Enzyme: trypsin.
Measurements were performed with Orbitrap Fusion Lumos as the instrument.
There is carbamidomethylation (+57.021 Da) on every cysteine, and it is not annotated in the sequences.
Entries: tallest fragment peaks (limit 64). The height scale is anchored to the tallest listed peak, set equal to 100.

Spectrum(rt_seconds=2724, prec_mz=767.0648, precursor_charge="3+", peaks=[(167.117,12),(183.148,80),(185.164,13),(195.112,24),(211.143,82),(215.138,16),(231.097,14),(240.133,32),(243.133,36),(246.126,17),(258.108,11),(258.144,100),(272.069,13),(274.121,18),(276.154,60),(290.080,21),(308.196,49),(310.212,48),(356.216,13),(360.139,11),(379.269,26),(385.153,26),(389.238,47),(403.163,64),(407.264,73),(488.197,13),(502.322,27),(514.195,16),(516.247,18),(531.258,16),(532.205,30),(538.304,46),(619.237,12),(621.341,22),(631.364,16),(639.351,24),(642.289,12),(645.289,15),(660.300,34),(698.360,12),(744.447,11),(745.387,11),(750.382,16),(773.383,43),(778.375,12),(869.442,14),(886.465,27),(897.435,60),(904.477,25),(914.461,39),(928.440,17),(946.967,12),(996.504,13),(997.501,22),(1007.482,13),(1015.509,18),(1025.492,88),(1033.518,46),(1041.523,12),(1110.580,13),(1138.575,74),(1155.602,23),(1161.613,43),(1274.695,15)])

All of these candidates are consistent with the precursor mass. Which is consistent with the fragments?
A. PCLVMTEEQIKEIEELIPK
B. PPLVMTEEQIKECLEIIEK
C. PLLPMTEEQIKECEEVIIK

B
Matching b and y ions: 0 for A, 21 for B and 1 for C.

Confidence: secure
Annotated peaks: 167.117 (a2) | 183.148 (int PL-28) | 195.112 (b2) | 211.143 (int PL) | 215.138 (int LE-28) | 231.097 (int TE) | 243.133 (int LE) | 246.126 (int CL-28) | 258.108 (int EQ) | 258.144 (y2-18) | 272.069 (int EC-18) | 274.121 (int CL) | 276.154 (y2) | 290.080 (int EC) | 308.196 (b3) | 310.212 (int PLV) | 356.216 (int LEI) | 360.139 (int TEE) | 379.269 (a4) | 385.153 (int ECL-18) | 389.238 (y3) | 403.163 (int ECL) | 407.264 (b4) | 488.197 (int TEEQ) | 502.322 (y4) | 516.247 (int CLEI) | 531.258 (int IKEC) | 532.205 (int ECLE) | 538.304 (b5) | 621.341 (b6-18) | 631.364 (y5) | 639.351 (b6) | 698.360 (b12^2+) | 744.447 (y6) | 750.382 (b7-18) | 778.375 (b13^2+) | 869.442 (a8) | 886.465 (y7-18) | 897.435 (b8) | 904.477 (y7) | 946.967 (y15^2+) | 996.504 (y16^2+) | 997.501 (a9) | 1007.482 (b9-18) | 1015.509 (y8-18) | 1025.492 (b9) | 1033.518 (y8) | 1110.580 (a10) | 1138.575 (b10) | 1161.613 (y9) | 1274.695 (y10)